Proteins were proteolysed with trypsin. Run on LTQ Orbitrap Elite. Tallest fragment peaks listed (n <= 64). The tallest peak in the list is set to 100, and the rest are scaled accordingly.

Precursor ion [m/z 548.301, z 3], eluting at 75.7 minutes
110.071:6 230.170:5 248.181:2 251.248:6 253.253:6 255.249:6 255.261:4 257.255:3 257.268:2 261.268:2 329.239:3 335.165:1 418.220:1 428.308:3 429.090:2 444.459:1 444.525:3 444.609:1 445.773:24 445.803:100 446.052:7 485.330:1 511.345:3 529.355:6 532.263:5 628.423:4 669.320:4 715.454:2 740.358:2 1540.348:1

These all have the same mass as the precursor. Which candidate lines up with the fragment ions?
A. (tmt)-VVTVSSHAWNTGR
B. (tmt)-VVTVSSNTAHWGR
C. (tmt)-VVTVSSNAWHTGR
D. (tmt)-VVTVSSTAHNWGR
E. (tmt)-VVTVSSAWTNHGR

D fits best. Compare the matched b and y ions: 5 for A, 6 for B, 5 for C, 10 for D and 5 for E.

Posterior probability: 0.99
Fragment annotation: 110.071 -> Imm-H, 230.170 -> cleaved tag, 329.239 -> b1, 335.165 -> y5^2+, 418.220 -> y3, 428.308 -> b2, 511.345 -> b3-18, 529.355 -> b3, 532.263 -> y4, 628.423 -> b4, 669.320 -> y5, 715.454 -> b5, 740.358 -> y6